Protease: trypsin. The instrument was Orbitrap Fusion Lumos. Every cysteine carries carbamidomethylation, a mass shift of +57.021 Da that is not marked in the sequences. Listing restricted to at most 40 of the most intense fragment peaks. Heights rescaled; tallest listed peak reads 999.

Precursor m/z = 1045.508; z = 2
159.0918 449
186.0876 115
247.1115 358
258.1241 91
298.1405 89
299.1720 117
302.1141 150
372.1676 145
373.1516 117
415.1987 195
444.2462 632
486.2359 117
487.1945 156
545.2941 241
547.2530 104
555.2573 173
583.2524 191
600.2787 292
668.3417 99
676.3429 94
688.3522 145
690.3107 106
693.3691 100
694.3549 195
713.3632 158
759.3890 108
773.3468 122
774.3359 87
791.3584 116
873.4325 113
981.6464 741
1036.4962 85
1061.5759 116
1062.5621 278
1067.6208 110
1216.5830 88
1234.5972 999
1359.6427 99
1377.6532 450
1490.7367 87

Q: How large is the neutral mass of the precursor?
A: A neutral mass of 2089.001 Da follows from (m/z − 1.00728) × 2.

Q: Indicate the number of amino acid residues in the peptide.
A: 18 residues in total.

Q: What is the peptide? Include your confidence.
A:
- IDWANIE(+14.02)PTYNAE(+14.02)TPAEK: 0.90

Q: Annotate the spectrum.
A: 159.0918: immonium W | 186.0876: int. AN | 258.1241: int. WA | 298.1405: int. PAE | 299.1720: int. ANI | 302.1141: int. DW | 372.1676: int. WAN | 373.1516: int. DWA | 415.1987: b3 | 444.2462: y4 | 486.2359: b4 | 487.1945: int. DWAN | 545.2941: y5 | 547.2530: int. PTYNA | 583.2524: b5-NH3 | 600.2787: b5 | 688.3522: y6 | 690.3107: int. PTYNAE(+14.02) | 713.3632: b6 | 759.3890: y7 | 873.4325: y8 | 1036.4962: y9 | 1216.5830: y11-H2O | 1234.5972: y11 | 1359.6427: y12-H2O | 1377.6532: y12 | 1490.7367: y13

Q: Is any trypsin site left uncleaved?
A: Missed sites: 0.